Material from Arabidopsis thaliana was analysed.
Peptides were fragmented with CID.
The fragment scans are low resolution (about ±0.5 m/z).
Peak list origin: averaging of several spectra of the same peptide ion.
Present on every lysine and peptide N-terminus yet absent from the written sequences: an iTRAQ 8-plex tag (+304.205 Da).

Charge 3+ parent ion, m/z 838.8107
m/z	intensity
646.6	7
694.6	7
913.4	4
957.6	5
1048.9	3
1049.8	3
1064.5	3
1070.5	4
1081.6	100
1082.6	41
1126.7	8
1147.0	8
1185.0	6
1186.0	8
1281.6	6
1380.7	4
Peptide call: EFFN(deam)QGVKPGELAIISR
How sure: 30%
Other possibilities: EFFNQ(deam)GVKPGELAIISR [30%]
The site of the modification is ambiguous.
What each peak is (first sequence): 1070.5 = b14^2